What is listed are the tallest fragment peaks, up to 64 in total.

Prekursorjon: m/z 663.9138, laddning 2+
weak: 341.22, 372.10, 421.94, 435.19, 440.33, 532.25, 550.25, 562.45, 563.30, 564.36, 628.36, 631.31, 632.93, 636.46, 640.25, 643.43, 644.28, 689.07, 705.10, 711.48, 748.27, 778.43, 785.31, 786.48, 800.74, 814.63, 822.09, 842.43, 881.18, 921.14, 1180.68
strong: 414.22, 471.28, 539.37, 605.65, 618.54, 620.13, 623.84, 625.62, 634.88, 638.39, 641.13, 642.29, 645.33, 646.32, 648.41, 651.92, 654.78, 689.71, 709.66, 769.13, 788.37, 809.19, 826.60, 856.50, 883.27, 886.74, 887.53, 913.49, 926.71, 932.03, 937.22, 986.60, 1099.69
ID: VQIVVVAFGPGIK - very strong
Modifications: none
Molecular formula: C64H107N15O15
Precursor error: +4.5 ppm
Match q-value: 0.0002
Source protein: Uncharacterized protein (BAE27_00360, A0A1E7YRS2)
Position in protein: 84-96
Organism: Acidithiobacillus caldus
Residues the ladder does not order: V1-Q2, P10-I12
Peaks accounted for:
m/z 414.22: y4
m/z 471.28: y5
m/z 618.54: y6
m/z 788.37: y8
m/z 887.53: y9
m/z 986.60: y10
m/z 1099.69: y11
m/z 341.22: b3
m/z 440.33: b4
m/z 539.37: b5
m/z 638.39: b6
m/z 856.50: b8
m/z 913.49: b9
m/z 1180.68: b12
m/z 654.78: prec-H2O++

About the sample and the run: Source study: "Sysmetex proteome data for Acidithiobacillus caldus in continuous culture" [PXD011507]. The sample derives from Acidithiobacillus caldus. The sample: strain: DSM 8584; genome: GCF_000175575.2; setting: axenic continuous culture, 38 °C; medium: Mackintosh basal salt medium with 5 mM potassium tetrathionate, pH 2.0. The proteins were cleaved with trypsin. Acquired on LTQ Orbitrap Elite with CID. MS2 resolution: low (0.5 m/z tolerance).